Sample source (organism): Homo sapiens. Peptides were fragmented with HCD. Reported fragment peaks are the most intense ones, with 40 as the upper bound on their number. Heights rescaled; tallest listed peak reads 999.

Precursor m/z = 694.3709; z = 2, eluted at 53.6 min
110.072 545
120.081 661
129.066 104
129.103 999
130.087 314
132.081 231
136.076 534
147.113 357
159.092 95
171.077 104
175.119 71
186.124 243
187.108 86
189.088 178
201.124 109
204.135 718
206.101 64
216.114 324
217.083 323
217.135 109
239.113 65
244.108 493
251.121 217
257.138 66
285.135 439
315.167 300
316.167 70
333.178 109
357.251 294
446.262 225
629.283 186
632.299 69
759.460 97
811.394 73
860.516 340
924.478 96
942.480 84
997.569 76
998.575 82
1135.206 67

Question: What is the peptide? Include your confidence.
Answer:
  GWFHTSLILEGK, probability 0.99

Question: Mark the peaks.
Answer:
  129.10 y1-H2O
  204.14 y2
  120.08 imm(F)
  110.07 imm(H)
  244.11 b2
  285.14 internal-FH
  147.11 y1
  860.52 y8
  216.11 a2
  130.09 y1-NH3
  315.17 y3-H2O
  186.12 y2-H2O
  446.26 y4
  629.28 b5
  189.09 internal-TS
  333.18 y3
  201.12 internal-SL
  171.08 internal-TS-H2O
  759.46 y7
  924.48 b8-H2O
  159.09 imm(W)
  187.11 y2-NH3
  942.48 b8
  998.58 y9 13C
  997.57 y9
  811.39 b7-H2O
  257.14 internal-FH-CO
  239.11 internal-HT

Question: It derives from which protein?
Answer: D-amino-acid oxidase (DAO, P14920), residues 131 to 142.

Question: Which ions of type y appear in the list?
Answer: y1, y2, y3, y4, y7, y8 and y9.